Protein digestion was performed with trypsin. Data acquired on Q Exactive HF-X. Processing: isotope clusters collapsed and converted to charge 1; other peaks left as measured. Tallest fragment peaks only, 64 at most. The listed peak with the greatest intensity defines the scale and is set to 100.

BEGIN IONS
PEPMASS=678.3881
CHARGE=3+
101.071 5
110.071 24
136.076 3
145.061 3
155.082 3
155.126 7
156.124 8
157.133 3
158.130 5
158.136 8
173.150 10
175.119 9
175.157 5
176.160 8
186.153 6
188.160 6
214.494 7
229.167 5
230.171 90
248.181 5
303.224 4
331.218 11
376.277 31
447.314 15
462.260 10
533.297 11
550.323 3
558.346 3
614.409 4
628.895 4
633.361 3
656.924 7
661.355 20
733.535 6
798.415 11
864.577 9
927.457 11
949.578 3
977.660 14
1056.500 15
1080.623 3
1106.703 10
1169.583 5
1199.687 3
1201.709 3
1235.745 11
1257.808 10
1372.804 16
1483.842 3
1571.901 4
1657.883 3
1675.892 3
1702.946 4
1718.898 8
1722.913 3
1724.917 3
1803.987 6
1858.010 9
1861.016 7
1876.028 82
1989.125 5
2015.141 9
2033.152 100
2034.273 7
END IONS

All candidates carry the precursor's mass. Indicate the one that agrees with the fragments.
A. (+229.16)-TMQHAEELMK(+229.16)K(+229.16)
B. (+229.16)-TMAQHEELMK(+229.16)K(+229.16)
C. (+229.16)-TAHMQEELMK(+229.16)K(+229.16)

B = (+229.16)-TMAQHEELMK(+229.16)K(+229.16). b and y ions matched in the spectrum: 15 for A, 18 for B and 13 for C.

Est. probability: 99%
Peak labels:
- y1 +K(+229.16), 376.277
- y2 +K(+229.16), 733.535
- y3 +M, 864.577
- y4 +L, 977.660
- y5 +E, 1106.703
- y6 +E, 1235.745
- y7 +H, 1372.804
- y9 +AQ, 1571.901
- y10 +M, 1702.946
- b1 +(+229.16)-T, 331.218
- b2 +M, 462.260
- b3 +A, 533.297
- b4 +Q, 661.355
- b5 +H, 798.415
- b6 +E, 927.457
- b7 +E, 1056.500
- b8 +L, 1169.583
- b10 +MK(+229.16), 1657.883
- y8-NH3, 1483.842
- a1, 303.224
- a4, 633.361
- prec, 2033.152
- Q immonium, 101.071
- H immonium, 110.071
- cleaved tag, 230.171